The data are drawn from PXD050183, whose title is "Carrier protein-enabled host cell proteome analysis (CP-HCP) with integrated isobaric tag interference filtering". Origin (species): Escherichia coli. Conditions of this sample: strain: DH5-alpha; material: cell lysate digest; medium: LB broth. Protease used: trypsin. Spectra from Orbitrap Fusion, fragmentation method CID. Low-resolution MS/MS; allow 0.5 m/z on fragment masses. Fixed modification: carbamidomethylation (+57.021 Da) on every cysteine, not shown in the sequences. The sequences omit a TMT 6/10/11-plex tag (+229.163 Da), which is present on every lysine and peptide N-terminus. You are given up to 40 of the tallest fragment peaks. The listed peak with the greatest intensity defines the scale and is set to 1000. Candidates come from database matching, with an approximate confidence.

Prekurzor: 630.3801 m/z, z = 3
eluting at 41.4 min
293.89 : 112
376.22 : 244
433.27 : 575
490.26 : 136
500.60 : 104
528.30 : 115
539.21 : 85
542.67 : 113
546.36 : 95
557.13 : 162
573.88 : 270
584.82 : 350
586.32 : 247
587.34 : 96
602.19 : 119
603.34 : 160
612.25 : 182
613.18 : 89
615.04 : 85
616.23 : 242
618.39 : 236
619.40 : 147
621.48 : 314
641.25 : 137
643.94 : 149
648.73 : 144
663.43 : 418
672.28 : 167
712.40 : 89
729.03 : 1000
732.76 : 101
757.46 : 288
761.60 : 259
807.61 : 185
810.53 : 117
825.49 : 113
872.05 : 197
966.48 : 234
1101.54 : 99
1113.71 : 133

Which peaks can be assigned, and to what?
- 376.22: y1
- 433.27: y2
- 546.36: y3
- 603.34: y4
- 528.30: b3
- 712.40: b5
- 825.49: b6
- 542.67: b9++
- 643.94: b11++
- 729.03: b13++
- 757.46: b14++
- 586.32: y4-NH3
- 490.26: b8-H2O++
- 663.43: b12-H2O++
- 587.34: y4-NH3 isotope

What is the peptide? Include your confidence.
AQVAIITASDSGIGK
Probability: 0.99

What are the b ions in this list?
b3, b5, b6, b9, b11, b13 and b14.

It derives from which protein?
Uncharacterized oxidoreductase YohF (yohF, P33368), residues 2 to 16.

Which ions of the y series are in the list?
y1, y2, y3 and y4.